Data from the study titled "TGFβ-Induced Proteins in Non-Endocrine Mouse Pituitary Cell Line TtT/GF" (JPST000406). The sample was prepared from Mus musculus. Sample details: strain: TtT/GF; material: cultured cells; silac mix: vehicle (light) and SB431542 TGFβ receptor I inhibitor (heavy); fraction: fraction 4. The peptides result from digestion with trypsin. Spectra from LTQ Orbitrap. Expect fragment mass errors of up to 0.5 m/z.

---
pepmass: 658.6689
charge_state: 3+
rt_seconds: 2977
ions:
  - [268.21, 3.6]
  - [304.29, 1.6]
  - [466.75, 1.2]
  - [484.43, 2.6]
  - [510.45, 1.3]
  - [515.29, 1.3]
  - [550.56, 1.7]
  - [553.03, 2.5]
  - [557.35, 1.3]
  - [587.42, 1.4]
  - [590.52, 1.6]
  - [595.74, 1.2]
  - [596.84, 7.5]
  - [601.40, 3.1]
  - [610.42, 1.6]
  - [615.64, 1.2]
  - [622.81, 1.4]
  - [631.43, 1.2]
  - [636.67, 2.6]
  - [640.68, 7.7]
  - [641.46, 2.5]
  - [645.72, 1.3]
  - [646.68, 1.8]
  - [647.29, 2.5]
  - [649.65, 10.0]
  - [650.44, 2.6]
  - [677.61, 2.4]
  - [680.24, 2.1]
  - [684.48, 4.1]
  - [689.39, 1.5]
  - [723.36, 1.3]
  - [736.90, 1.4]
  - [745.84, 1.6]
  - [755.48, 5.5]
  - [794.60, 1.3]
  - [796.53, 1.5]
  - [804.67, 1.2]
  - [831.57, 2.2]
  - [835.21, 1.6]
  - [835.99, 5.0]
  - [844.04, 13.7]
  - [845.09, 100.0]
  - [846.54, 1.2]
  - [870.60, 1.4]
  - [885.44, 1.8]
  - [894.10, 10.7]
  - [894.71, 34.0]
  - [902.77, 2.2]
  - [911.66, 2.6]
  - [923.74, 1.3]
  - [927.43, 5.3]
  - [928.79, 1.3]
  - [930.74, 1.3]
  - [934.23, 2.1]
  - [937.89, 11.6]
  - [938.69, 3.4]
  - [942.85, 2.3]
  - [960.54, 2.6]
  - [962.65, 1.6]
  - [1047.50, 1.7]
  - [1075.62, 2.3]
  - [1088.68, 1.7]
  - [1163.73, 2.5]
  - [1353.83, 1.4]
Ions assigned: 684.48 [y6]; 755.48 [y7]; 927.43 [y9]; 677.61 [y13++]; 845.09 [y16++]; 894.71 [y17++]; 596.84 [y17+++]; 937.89 [y18++]; 553.03 [b11++]; 911.66 [b18++]; 835.99 [y16-H2O++]; 268.21 [b3-H2O]; 601.40 [b12-H2O++]
Possible peptides: {"VSVPTHPDDVGDASLTMVK(+6.02)": "99%"}
Mass error: -1.1 ppm | Matched intensity: 60% | Cleavages seen: 9 of 18 | Protein: Versican core protein (Vcan, Q62059) | Species: Mus musculus | Order not shown by the fragments: P4-H6, P7-V10, S14-V18